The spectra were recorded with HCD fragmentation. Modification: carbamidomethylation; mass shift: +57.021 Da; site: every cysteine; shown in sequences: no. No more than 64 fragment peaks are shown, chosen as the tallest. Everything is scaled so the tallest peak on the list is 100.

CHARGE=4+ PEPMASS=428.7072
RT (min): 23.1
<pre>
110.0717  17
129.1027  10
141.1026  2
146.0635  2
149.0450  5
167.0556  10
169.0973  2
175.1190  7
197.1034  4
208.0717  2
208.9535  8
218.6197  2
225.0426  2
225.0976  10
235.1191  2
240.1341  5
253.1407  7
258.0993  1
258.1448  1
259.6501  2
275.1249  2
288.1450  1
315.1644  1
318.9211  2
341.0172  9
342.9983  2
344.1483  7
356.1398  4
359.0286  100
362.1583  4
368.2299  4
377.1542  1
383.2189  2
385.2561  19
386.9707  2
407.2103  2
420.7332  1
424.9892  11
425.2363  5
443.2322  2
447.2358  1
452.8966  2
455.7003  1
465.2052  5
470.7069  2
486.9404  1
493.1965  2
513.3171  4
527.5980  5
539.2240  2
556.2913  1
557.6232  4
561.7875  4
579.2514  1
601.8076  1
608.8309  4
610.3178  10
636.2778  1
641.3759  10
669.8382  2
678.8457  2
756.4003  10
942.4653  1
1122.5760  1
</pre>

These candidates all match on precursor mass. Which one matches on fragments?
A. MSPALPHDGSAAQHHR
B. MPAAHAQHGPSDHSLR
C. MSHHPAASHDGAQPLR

Option: C; peptide: MSHHPAASHDGAQPLR.

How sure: 99%
Explained peaks: 385.2561 y3, 110.0717 H immonium, 641.3759 y6, 610.3178 y12^2+, 756.4003 y7, 175.1190 y1, 344.1483 int. SHH-H2O, 527.5980 y15^3+, 240.1341 int. PAA, 465.2052 a4, 368.2299 y3-NH3, 356.1398 b3, 513.3171 y4, 362.1583 int. SHH, 561.7875 y11^2+, 407.2103 y12^3+, 493.1965 b4, 669.8382 y13-H2O^2+, 452.8966 y13^3+, 678.8457 y13^2+, 579.2514 int. PAASHD, 601.8076 y12-NH3^2+, 447.2358 y8^2+, 1122.5760 y11